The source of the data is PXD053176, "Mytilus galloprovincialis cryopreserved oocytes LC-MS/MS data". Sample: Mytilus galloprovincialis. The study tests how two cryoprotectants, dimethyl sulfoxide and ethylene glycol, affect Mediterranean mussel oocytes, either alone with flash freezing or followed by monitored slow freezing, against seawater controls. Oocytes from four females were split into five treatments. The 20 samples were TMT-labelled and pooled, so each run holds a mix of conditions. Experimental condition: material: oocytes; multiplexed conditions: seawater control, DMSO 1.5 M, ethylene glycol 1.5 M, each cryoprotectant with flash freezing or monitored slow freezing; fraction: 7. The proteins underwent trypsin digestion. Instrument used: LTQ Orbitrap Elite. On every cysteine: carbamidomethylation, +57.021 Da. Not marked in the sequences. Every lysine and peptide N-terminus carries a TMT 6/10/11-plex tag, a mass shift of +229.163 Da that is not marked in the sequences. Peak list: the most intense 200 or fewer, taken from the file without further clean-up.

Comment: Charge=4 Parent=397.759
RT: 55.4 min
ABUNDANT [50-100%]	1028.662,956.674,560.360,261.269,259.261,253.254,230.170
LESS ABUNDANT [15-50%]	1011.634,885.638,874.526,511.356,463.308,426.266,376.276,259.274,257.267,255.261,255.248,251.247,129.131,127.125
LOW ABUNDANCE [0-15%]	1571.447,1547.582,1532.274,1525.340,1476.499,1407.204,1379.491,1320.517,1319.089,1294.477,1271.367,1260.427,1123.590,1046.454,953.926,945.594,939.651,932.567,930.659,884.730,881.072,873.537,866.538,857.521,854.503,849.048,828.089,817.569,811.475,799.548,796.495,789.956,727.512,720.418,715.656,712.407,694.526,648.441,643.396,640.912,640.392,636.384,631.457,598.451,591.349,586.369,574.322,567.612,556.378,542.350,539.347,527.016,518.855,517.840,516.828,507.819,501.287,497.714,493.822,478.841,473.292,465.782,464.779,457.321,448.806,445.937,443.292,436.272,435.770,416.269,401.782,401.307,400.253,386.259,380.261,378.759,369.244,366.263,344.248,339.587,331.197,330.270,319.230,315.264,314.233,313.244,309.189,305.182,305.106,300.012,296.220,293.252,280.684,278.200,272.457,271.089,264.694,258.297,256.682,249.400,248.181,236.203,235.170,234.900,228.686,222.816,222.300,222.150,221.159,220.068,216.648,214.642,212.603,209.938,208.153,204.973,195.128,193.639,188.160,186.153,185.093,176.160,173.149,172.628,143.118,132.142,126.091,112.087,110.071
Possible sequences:
1. RGIKDPSK | 0.90
PTMs: only the fixed ones | Elemental formula: C62[13C]12H129N16[15N]3O18 | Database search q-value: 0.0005 | Residues the ladder does not order: none
Peak assignments: {"1028.662": "b5", "560.360": "y3", "230.170": "intact tag", "376.276": "y1", "463.308": "y2", "129.131": "reporter ion", "1011.634": "b5-NH3", "127.125": "reporter ion", "426.266": "b2-NH3", "443.292": "b2", "556.378": "b3", "448.806": "b4-NH3++", "539.347": "b3-NH3", "193.639": "b1++", "457.321": "b4++", "643.396": "internal GIKD", "222.150": "b2++", "516.828": "y5++", "542.350": "y3-H2O", "112.087": "imm(R-NH3)", "507.819": "y5-H2O++", "280.684": "y3++"}